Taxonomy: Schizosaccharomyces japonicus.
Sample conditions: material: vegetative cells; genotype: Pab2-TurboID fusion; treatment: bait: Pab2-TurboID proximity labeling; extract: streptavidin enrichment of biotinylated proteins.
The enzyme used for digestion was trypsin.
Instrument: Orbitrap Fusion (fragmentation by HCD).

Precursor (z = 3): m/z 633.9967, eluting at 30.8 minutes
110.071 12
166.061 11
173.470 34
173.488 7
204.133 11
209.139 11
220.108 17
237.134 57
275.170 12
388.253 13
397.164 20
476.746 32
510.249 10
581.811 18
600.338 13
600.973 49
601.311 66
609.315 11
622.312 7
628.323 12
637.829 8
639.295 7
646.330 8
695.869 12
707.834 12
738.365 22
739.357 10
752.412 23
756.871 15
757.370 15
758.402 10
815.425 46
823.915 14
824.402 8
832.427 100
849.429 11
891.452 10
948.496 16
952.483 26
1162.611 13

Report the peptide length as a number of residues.
It contains 18 residues.

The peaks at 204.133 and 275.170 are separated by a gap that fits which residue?
The gap comes to 71.037. The residue that fits is alanine (A), residue mass 71.037.

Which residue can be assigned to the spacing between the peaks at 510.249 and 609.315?
They sit 99.066 apart, and that matches valine (V) (residue mass 99.068).

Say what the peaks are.
204.13 y2+, 275.17 y3+, 388.25 y4+, 600.34 y6+, 758.40 y8+, 815.43 y9+, 952.48 y10+, 476.75 y10++, 1162.61 y12+, 581.81 y12++, 646.33 y13++, 695.87 y14++, 752.41 y15++, 832.43 y16++, 600.97 y17+++, 237.13 b2+, 397.16 b3+, 510.25 b4+, 609.32 b5+, 738.37 b6+, 948.50 b8+, 756.87 b14++, 637.83 y13-NH3++, 823.92 y16-NH3++, 209.14 a2+, 628.32 prec-NH3+++, 110.07 imm. H, 601.31 y17+++ 13C, 757.37 b14++ 13C

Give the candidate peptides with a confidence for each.
VHC[Carbamidomethyl]LVEPIHGSAPDIAGK
Chance of being right: 0.99